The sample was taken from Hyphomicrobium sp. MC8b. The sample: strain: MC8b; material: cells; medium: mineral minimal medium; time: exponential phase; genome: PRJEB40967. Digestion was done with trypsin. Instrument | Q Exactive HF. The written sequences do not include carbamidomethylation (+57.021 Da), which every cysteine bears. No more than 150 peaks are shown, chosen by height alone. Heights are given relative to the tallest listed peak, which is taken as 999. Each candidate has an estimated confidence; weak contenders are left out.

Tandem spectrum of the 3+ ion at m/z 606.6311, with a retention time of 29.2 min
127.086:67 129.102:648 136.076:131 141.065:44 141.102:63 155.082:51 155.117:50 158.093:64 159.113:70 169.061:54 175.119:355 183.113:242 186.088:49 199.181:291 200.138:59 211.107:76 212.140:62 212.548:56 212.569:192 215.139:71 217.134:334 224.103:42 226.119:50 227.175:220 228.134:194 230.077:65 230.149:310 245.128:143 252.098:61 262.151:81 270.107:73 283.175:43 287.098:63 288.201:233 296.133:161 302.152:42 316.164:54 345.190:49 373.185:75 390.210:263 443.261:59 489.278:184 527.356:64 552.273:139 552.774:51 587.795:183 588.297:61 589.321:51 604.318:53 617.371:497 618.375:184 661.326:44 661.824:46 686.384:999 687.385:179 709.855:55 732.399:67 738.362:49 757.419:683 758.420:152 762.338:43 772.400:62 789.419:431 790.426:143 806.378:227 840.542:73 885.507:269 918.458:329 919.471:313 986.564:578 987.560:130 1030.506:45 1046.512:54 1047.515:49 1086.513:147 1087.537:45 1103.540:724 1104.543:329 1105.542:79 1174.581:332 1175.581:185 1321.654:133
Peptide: INDGPFAGQEGDKVQSR
Confidence in the match: 99%
Molecular formula: C76H120N24O28
Bonds covered: 15 of 16
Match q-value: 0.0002
Assigned peaks: 158.09 y1-NH3; 175.12 y1; 200.14 a2; 211.11 b2-NH3; 228.13 b2; 245.13 y2-NH3; 262.15 y2; 270.11 DGP internal; 287.10 NDG internal; 302.15 GPF internal; 316.16 PFA internal; 373.19 y3-NH3; 390.21 y3; 443.26 KVQS internal; 489.28 y4; 552.27 y10^2; 552.77 y10^2 13C; 587.80 y11^2; 588.30 y11^2 13C; 617.37 y5; 618.38 y5 13C; 661.33 y12^2; 661.82 y12^2 13C; 709.86 y13^2; 732.40 y6; 738.36 y14^2; 772.40 y7-NH3; 789.42 y7; 790.43 y7 13C; 918.46 y8; 1046.51 y9; 1047.52 y9 13C; 1086.51 y10-NH3; 1103.54 y10; 1104.54 y10 13C; 1105.54 y10 13C2; 1174.58 y11; 1175.58 y11 13C; 1321.65 y12